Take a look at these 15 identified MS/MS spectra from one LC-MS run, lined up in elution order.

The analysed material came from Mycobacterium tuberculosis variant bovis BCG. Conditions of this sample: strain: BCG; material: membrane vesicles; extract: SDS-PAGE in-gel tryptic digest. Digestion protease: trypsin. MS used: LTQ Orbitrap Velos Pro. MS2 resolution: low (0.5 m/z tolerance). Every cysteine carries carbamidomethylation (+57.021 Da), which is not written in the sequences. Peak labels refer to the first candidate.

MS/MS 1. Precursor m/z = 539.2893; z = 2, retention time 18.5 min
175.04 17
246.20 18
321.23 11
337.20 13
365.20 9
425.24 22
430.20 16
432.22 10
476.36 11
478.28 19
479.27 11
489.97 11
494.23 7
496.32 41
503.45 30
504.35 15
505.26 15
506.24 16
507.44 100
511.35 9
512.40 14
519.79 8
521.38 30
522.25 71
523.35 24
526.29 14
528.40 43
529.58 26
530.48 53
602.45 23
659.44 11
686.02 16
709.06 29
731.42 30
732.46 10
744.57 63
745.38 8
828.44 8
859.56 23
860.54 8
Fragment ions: 175.04 -> y1 +R | 432.22 -> y4 +GSL | 503.45 -> y5 +A | 602.45 -> y6 +V | 731.42 -> y7 +E | 859.56 -> y8 +K | 476.36 -> b4 | 530.48 -> prec-H2O++ | 732.46 -> y7 iso1 | 860.54 -> y8 iso1
First choice: AM(ox)KEVAGSLR (0.99)
Chemical formula: C44H80N14O15S; Calculated monoisotopic mass: 1076.5648 Da; Bonds covered: 6 of 9; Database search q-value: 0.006; Observed mass: 1076.564 Da

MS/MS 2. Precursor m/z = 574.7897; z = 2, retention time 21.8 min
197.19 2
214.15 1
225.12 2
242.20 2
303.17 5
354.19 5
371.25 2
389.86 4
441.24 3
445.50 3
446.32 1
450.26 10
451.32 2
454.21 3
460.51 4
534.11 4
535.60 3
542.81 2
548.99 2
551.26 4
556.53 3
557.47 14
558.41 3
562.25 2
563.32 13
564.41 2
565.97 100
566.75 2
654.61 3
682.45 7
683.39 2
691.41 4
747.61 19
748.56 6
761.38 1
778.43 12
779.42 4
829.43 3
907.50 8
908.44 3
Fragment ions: 303.17 -> y2 +QR | 450.26 -> y3 +M(ox) | 563.32 -> y4 +L | 691.41 -> y5 +Q | 778.43 -> y6 +S | 389.86 -> y6++ | 907.50 -> y7 +E | 454.21 -> y7++ | 242.20 -> b2 +QI | 371.25 -> b3 +E | 225.12 -> b2-NH3 | 354.19 -> b3-NH3 | 441.24 -> b4-NH3 | 682.45 -> b6-NH3 | 829.43 -> b7-NH3 | 214.15 -> a2 | 565.97 -> prec-H2O++ | 451.32 -> y3 iso1 | 564.41 -> y4 iso1 | 683.39 -> b6-NH3 iso1 | 779.42 -> y6 iso1 | 908.44 -> y7 iso1
First choice: QIESQLM(ox)QR (0.99)
Chemical formula: C46H81N15O17S; Calculated monoisotopic mass: 1147.5656 Da; Bonds covered: 6 of 8; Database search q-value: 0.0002; Observed mass: 1147.565 Da

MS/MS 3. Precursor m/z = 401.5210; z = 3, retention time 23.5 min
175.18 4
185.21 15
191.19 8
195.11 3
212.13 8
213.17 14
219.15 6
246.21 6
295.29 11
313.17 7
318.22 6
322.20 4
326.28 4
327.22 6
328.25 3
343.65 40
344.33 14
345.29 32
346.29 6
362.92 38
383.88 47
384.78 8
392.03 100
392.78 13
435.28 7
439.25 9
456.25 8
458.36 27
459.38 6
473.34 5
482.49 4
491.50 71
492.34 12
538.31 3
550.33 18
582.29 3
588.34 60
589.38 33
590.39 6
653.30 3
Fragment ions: 175.18 -> y1 +R | 322.20 -> y2 +M(ox) | 435.28 -> y3 +L | 550.33 -> y4 +D | 582.29 -> b5 | 653.30 -> b6 +A | 327.22 -> b6++ | 326.28 -> a3
First choice: TDHDIADLM(ox)R (0.90)
Chemical formula: C48H79N15O19S; Calculated monoisotopic mass: 1201.5397 Da; Bonds covered: 5 of 9; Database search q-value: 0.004; Observed mass: 1201.541 Da

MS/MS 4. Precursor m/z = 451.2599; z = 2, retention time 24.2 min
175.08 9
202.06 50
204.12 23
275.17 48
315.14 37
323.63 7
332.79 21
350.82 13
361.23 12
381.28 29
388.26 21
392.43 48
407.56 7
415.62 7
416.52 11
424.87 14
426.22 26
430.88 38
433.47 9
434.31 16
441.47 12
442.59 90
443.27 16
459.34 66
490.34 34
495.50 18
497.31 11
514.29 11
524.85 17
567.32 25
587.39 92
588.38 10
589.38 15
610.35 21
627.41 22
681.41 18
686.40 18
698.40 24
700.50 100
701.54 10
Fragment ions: 204.12 -> y2 +GK | 275.17 -> y3 +A | 388.26 -> y4 +L | 459.34 -> y5 +A | 587.39 -> y6 +Q | 700.50 -> y7 +L | 350.82 -> y7++ | 407.56 -> y8++ +N | 202.06 -> b2 +SN | 315.14 -> b3 +L | 443.27 -> b4 +Q | 514.29 -> b5 +A | 627.41 -> b6 +L | 698.40 -> b7 +A | 426.22 -> b4-NH3 | 497.31 -> b5-NH3 | 610.35 -> b6-NH3 | 681.41 -> b7-NH3 | 442.59 -> prec-H2O++ | 588.38 -> y6 iso1 | 701.54 -> y7 iso1
First choice: SNLQALAGK (0.99)
Chemical formula: C38H68N12O13; Calculated monoisotopic mass: 900.5029 Da; Bonds covered: 7 of 8; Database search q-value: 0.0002; Observed mass: 900.505 Da

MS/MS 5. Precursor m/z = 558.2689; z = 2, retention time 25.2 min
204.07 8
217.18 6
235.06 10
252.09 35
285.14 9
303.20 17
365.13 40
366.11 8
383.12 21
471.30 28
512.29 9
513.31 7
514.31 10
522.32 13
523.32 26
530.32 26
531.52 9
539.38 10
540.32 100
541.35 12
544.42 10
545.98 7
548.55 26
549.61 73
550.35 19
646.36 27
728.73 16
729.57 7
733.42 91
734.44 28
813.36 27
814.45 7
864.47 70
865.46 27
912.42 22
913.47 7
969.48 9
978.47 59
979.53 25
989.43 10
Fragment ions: 204.07 -> y2 +GK | 303.20 -> y3 +V | 733.42 -> y7 | 864.47 -> y8 +M | 978.47 -> y9 +N | 252.09 -> b2 +HN | 383.12 -> b3 +M | 813.36 -> b7 | 912.42 -> b8 +V | 969.48 -> b9 +G | 285.14 -> y3-H2O | 471.30 -> y5-H2O | 235.06 -> b2-NH3 | 365.13 -> b3-H2O | 549.61 -> prec-H2O++ | 734.44 -> y7 iso1 | 814.45 -> b7 iso1 | 865.46 -> y8 iso1 | 913.47 -> b8 iso1 | 979.53 -> y9 iso1
First choice: HNMPFGEVGK (0.99)
Chemical formula: C49H74N14O14S; Calculated monoisotopic mass: 1114.5230 Da; Bonds covered: 6 of 9; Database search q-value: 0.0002; Observed mass: 1114.523 Da

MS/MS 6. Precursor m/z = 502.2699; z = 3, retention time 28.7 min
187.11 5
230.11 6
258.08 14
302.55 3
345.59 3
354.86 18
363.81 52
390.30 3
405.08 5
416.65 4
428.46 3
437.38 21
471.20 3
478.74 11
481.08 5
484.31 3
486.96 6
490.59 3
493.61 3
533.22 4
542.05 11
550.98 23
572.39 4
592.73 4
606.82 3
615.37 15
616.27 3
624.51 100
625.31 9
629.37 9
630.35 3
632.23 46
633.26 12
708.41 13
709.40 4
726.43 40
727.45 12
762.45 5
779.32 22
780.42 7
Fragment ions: 471.20 -> y4 | 572.39 -> y5 +T | 629.37 -> y6 +G | 726.43 -> y7 +P | 363.81 -> y7++ | 437.38 -> y8++ +F | 486.96 -> y9++ +V | 550.98 -> y10++ +Q | 624.51 -> y11++ +M(ox) | 258.08 -> b2 +AW | 405.08 -> b3 +M(ox) | 533.22 -> b4 +Q | 632.23 -> b5 +V | 779.32 -> b6 +F | 390.30 -> b6++ | 354.86 -> y7-H2O++ | 230.11 -> a2 | 478.74 -> y12+++ or y9-NH3++ | 615.37 -> y11-H2O++ or b5-NH3 | 708.41 -> y7-H2O or y12-H2O++ | 630.35 -> y6 iso1 | 633.26 -> b5 iso1 | 727.45 -> y7 iso1 | 780.42 -> b6 iso1
First choice: AWM(ox)QVFPGTVKPK (0.99)
Chemical formula: C71H109N17O17S; Calculated monoisotopic mass: 1503.7908 Da; Bonds covered: 8 of 12; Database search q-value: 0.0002; Observed mass: 1503.788 Da

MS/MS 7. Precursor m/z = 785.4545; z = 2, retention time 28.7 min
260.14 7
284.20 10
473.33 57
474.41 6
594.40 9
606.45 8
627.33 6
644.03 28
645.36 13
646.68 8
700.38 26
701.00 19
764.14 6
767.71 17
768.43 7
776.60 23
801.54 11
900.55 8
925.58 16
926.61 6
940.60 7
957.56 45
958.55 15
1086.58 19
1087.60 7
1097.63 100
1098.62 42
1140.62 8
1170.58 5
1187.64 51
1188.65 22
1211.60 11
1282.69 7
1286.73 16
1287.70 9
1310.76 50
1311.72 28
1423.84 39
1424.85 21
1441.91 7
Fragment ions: 260.14 -> y2 +LK | 473.33 -> y5 +GGV | 645.36 -> y7 +GD | 801.54 -> y8 +R | 900.55 -> y9 +V | 957.56 -> y10 +G | 1086.58 -> y11 +E | 1187.64 -> y12 +T | 594.40 -> y12++ | 1286.73 -> y13 +V | 644.03 -> y13++ | 700.38 -> y14++ +L | 284.20 -> b3 +GIL | 925.58 -> b9 | 1097.63 -> b11 +GD | 1211.60 -> b13 +GG | 606.45 -> b13++ | 1310.76 -> b14 +V | 1423.84 -> b15 +L | 627.33 -> y7-H2O | 940.60 -> y10-NH3 | 1170.58 -> y12-NH3 | 1282.69 -> a14 | 776.60 -> prec-H2O++ | 474.41 -> y5 iso1 | 926.61 -> b9 iso1 | 958.55 -> y10 iso1 | 1087.60 -> y11 iso1 | 1098.62 -> b11 iso1 | 1188.65 -> y12 iso1 | 1287.70 -> y13 iso1 | 1311.72 -> b14 iso1 | 1424.85 -> b15 iso1
First choice: GILVTEGVRGDGGVLK (0.99)
Chemical formula: C68H120N20O22; Calculated monoisotopic mass: 1568.8886 Da; Bonds covered: 12 of 15; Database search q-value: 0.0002; Observed mass: 1568.894 Da

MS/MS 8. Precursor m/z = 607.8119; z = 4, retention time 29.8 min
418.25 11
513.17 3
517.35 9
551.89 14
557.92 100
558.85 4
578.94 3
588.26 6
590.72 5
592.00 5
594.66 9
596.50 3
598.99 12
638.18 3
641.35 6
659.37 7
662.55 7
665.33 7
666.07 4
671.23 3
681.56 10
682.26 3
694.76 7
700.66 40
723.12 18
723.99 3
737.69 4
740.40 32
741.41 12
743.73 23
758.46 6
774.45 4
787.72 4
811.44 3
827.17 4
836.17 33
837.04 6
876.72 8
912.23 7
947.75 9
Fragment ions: 418.25 -> y4 | 517.35 -> y5 +V | 774.45 -> y8 +DAA | 723.12 -> y14++ | 836.17 -> y16++ +PE | 557.92 -> y16+++ | 681.56 -> y20+++ | 700.66 -> y21+++ +G | 743.73 -> y22+++ +E | 758.46 -> b8 | 740.40 -> b8-H2O | 947.75 -> b19-H2O++
First choice: EAEGGSKVPEDTLNKVDAAVAEAK (0.99)
Chemical formula: C102H170N28O40; Calculated monoisotopic mass: 2427.2129 Da; Bonds covered: 8 of 23; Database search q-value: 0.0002; Observed mass: 2427.218 Da

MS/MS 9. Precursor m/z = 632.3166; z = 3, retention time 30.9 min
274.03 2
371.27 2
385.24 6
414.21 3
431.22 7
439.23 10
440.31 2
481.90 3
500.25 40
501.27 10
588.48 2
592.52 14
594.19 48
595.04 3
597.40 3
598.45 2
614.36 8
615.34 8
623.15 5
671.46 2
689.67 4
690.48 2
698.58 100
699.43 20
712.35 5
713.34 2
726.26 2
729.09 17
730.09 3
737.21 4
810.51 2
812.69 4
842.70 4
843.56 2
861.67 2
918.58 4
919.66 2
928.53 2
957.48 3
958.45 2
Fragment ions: 439.23 -> y3 +YTR | 928.53 -> y7 | 592.52 -> y9++ +RV | 698.58 -> y11++ +PD | 594.19 -> y14+++ +RLD | 385.24 -> b3 +DRL | 500.25 -> b4 +D | 597.40 -> b5 +P | 712.35 -> b6 +D | 614.36 -> b10++ | 671.46 -> b11++ +N | 729.09 -> b12++ +D | 810.51 -> b13++ +Y | 440.31 -> y3 iso1 | 501.27 -> b4 iso1 | 713.34 -> b6 iso1
First choice: DRLDPDRVFLNDYTR (0.99)
Chemical formula: C82H127N25O27; Calculated monoisotopic mass: 1893.9333 Da; Bonds covered: 10 of 14; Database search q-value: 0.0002; Observed mass: 1893.928 Da

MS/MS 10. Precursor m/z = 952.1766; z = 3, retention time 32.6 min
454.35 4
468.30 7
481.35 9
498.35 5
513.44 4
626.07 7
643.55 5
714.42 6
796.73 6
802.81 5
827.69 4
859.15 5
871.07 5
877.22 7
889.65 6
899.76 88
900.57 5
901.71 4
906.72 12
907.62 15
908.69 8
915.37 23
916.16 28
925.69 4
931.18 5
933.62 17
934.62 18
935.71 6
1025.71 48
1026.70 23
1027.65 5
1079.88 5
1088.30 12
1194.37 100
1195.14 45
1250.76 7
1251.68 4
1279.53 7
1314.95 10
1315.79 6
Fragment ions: 643.55 -> y6 | 714.42 -> y7 +A | 827.69 -> y8 +L | 1025.71 -> y10 +PT | 513.44 -> y10++ | 626.07 -> y13++ +PGA | 1088.30 -> y22++ | 1194.37 -> y24++ +PD | 1314.95 -> y27++ +AGL | 468.30 -> b5 | 915.37 -> b19++ | 906.72 -> b19-H2O++ | 1026.70 -> y10 iso1
First choice: ILAGLPDQRPDEGQGGPGAPTLAGLQVAR (0.90)
Chemical formula: C123H204N38O40; Calculated monoisotopic mass: 2853.5097 Da; Bonds covered: 8 of 28; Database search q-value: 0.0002; Observed mass: 2853.508 Da

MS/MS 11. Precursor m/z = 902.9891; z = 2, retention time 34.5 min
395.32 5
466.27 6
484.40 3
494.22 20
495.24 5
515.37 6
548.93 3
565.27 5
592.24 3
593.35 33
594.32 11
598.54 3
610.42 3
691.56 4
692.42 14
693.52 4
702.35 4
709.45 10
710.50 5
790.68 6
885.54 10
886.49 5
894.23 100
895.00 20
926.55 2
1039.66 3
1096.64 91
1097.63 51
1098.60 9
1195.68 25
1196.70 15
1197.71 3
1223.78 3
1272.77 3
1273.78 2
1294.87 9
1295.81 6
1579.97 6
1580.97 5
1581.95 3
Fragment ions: 515.37 -> y4 | 885.54 -> y8 | 1096.64 -> y10 +PN | 548.93 -> y10++ | 1195.68 -> y11 +V | 598.54 -> y11++ | 1294.87 -> y12 +V | 1579.97 -> y14 +WV | 790.68 -> y14++ | 610.42 -> b5 | 709.45 -> b6 +V | 395.32 -> b3-NH3 | 494.22 -> b4-NH3 | 592.24 -> b5-H2O | 593.35 -> b5-NH3 | 691.56 -> b6-H2O | 692.42 -> b6-NH3 | 1272.77 -> b12-H2O | 894.23 -> prec-H2O++ | 495.24 -> b4-NH3 iso1 | 594.32 -> b5-NH3 iso1 | 693.52 -> b6-NH3 iso1 | 710.50 -> b6 iso1 | 886.49 -> y8 iso1 | 1097.63 -> y10 iso1 | 1196.70 -> y11 iso1 | 1295.81 -> y12 iso1 | 1580.97 -> y14 iso1
First choice: QPWVVVPNPTGDQLVR (0.90)
Chemical formula: C82H129N23O23; Calculated monoisotopic mass: 1803.9632 Da; Bonds covered: 6 of 15; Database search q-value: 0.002; Observed mass: 1803.964 Da

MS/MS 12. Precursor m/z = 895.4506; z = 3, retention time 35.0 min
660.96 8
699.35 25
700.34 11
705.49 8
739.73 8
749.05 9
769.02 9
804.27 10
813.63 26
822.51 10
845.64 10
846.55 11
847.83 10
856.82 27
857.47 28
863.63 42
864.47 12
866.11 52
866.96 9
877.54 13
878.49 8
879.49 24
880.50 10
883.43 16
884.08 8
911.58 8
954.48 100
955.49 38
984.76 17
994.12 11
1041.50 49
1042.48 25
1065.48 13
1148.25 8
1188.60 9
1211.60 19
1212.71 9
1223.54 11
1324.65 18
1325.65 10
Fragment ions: 699.35 -> y7 | 857.47 -> y9 +SA | 954.48 -> y10 +P | 1041.50 -> y11 +S | 1188.60 -> y12 +F | 705.49 -> b14++ | 749.05 -> b15++ +S | 822.51 -> b16++ +F | 866.11 -> b17++ +S | 660.96 -> b13-H2O++ | 739.73 -> b15-H2O++ | 1211.60 -> a12 | 813.63 -> b16-H2O++ or y25-H2O+++ | 700.34 -> y7 iso1 | 955.49 -> y10 iso1 | 1042.48 -> y11 iso1
First choice: EVVHLATGMAETVASFSPSAPAAAVDR (0.90)
Chemical formula: C116H186N32O39S; Calculated monoisotopic mass: 2683.3276 Da; Bonds covered: 6 of 26; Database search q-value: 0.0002; Observed mass: 2683.330 Da

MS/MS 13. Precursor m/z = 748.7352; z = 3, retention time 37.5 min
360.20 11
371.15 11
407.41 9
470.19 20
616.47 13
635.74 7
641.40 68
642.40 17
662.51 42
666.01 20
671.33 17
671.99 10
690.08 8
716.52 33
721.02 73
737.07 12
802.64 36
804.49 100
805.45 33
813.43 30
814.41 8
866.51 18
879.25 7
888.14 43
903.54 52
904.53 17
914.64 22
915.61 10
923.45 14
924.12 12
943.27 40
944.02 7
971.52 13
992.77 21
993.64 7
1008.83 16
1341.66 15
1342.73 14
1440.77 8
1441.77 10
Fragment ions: 360.20 -> y3 +VNK | 641.40 -> y6 +PAI | 804.49 -> y7 +Y | 903.54 -> y8 +V | 690.08 -> y13++ | 888.14 -> y16++ +PWL | 923.45 -> y17++ +A | 1008.83 -> y19++ +AV | 470.19 -> b5 | 866.51 -> b8 +PWL | 635.74 -> b12++ | 1341.66 -> b13 +A | 671.33 -> b13++ | 1440.77 -> b14 +V | 721.02 -> b14++ | 802.64 -> b15++ +Y | 943.27 -> b18++ +PAI | 992.77 -> b19++ +V | 879.25 -> y16-H2O++ | 914.64 -> y17-H2O++ | 662.51 -> b13-H2O++ | 371.15 -> a4 | 642.40 -> y6 iso1 | 805.45 -> y7 iso1 | 904.53 -> y8 iso1 | 1342.73 -> b13 iso1
First choice: VEAVAPWLTTDSAVYPAIVNK (0.90)
Chemical formula: C104H162N24O31; Calculated monoisotopic mass: 2243.1838 Da; Bonds covered: 10 of 20; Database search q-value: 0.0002; Observed mass: 2243.184 Da

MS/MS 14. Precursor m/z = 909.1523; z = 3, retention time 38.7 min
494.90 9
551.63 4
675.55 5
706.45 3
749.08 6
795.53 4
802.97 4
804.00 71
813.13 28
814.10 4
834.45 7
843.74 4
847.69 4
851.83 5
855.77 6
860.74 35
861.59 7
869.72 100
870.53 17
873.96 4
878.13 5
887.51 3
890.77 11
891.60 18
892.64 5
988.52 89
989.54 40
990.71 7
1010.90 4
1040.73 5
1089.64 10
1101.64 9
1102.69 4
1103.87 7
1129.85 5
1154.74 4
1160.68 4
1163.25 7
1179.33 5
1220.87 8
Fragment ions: 706.45 -> y6 | 834.45 -> y8 +GA | 891.60 -> y9 +G | 988.52 -> y10 +P | 494.90 -> y10++ | 1101.64 -> y11 +I | 843.74 -> y16++ | 1179.33 -> y23++ | 1040.73 -> b10 | 675.55 -> b13++ +PVL | 749.08 -> b14++ +F | 813.13 -> b15++ +Q | 869.72 -> b16++ +I | 1103.87 -> b21++ | 804.00 -> b15-H2O++ | 860.74 -> b16-H2O++ | 892.64 -> y9 iso1 | 989.54 -> y10 iso1 | 1102.69 -> y11 iso1
First choice: RPDLDLTGTAPVLFQIPGGAWTTGNK (0.90)
Chemical formula: C123H193N33O37; Calculated monoisotopic mass: 2724.4235 Da; Bonds covered: 10 of 25; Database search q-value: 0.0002; Observed mass: 2724.435 Da

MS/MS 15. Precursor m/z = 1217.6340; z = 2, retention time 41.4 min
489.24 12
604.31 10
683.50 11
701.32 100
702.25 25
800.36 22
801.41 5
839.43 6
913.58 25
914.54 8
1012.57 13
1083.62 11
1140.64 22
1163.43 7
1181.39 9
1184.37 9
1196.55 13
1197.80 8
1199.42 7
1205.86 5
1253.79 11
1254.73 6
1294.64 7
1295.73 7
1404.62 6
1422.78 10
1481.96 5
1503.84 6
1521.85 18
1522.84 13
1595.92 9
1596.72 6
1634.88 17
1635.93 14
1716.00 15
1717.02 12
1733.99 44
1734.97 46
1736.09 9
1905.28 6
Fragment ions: 489.24 -> y4 | 604.31 -> y5 +D | 701.32 -> y6 +P | 800.36 -> y7 +V | 913.58 -> y8 +I | 1012.57 -> y9 +V | 1083.62 -> y10 +A | 1140.64 -> y11 +G | 1253.79 -> y12 +I | 1595.92 -> y15 +DQV | 839.43 -> b8 | 1294.64 -> b12 | 1422.78 -> b14 +GA | 1521.85 -> b15 +V | 1634.88 -> b16 +I | 1733.99 -> b17 +V | 1404.62 -> b14-H2O | 1503.84 -> b15-H2O | 1716.00 -> b17-H2O | 702.25 -> y6 iso1 | 801.41 -> y7 iso1 | 914.54 -> y8 iso1 | 1254.73 -> y12 iso1 | 1522.84 -> b15 iso1 | 1635.93 -> b16 iso1 | 1717.02 -> b17-H2O iso1 | 1734.97 -> b17 iso1
First choice: ELTADPLVDQVIGAVIVPDQGER (0.90)
Chemical formula: C106H176N28O37; Calculated monoisotopic mass: 2433.2751 Da; Bonds covered: 10 of 22; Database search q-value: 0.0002; Observed mass: 2433.253 Da